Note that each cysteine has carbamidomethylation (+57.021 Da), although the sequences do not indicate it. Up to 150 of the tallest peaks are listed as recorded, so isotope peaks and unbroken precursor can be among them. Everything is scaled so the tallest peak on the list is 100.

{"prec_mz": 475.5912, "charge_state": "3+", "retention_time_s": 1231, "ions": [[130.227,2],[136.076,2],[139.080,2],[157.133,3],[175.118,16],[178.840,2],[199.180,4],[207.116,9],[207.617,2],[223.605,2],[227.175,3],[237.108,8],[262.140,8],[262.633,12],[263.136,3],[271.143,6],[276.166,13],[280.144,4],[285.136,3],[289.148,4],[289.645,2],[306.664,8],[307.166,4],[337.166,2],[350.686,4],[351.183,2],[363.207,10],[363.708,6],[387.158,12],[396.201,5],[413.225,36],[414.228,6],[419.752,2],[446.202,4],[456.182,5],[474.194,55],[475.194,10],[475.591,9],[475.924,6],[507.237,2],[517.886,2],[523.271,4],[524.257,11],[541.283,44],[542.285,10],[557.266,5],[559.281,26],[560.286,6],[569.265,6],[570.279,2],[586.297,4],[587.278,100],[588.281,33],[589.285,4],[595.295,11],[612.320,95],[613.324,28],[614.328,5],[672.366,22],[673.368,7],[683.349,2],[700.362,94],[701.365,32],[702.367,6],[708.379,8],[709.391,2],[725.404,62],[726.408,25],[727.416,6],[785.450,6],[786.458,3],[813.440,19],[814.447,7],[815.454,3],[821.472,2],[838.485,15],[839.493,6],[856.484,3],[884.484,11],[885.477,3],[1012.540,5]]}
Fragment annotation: 175.118: y1+ +R | 276.166: y2+ +T | 413.225: y3+ +H | 207.116: y3++ | 541.283: y4+ +Q | 271.143: y4++ | 612.320: y5+ +A | 306.664: y5++ | 725.404: y6+ +L | 363.207: y6++ | 838.485: y7+ +L | 419.752: y7++ | 387.158: b3+ +RDD | 587.278: b5+ +SI | 700.362: b6+ +L | 350.686: b6++ | 813.440: b7+ +L | 884.484: b8+ +A | 1012.540: b9+ +Q | 396.201: y3-NH3+ | 523.271: y4-H2O+ | 524.257: y4-NH3+ | 262.140: y4-H2O++ | 262.633: y4-NH3++ | 595.295: y5-NH3+ | 708.379: y6-NH3+ | 456.182: b4-H2O+ | 569.265: b5-H2O+ | 285.136: b5-H2O++ | 559.281: a5+ | 672.366: a6+ | 785.450: a7+ | 856.484: a8+ | 475.591: precursor+++ | 199.180: IL-CO internal | 227.175: IL internal | 207.617: y3++ iso1 | 263.136: y4-NH3++ iso1 | 307.166: y5++ iso1 | 363.708: y6++ iso1 | 414.228: y3+ iso1 | 475.924: precursor+++ iso1 | 542.285: y4+ iso1 | 560.286: a5+ iso1 | 588.281: b5+ iso1 | 589.285: b5+ iso2 | 613.324: y5+ iso1 | 614.328: y5+ iso2 | 673.368: a6+ iso1 | 701.365: b6+ iso1 | 702.367: b6+ iso2 | 726.408: y6+ iso1 | 727.416: y6+ iso2 | 786.458: a7+ iso1 | 814.447: b7+ iso1 | 815.454: b7+ iso2 | 839.493: y7+ iso1
First choice: RDDSILLAQHTR
Estimated confidence: almost certain
Also possible: none
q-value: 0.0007; Protein match: NAD-capped RNA hydrolase NudC (nudC, Q8X6X7); Measured neutral mass: 1423.752 Da; Order not shown by the fragments: R1-D3, S4-I5

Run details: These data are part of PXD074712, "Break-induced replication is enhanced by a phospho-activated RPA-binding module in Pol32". Species listed for the study: Escherichia coli and Saccharomyces cerevisiae. Recorded for this sample: material: recombinant Trx-Pol32 RBM (aa 248-264) fusion protein expressed in E. coli; treatment: in vitro kinase reaction with TAP-tagged Rim11. Enzyme used for proteolysis: trypsin. Run on Orbitrap Exploris 480, fragmented with HCD.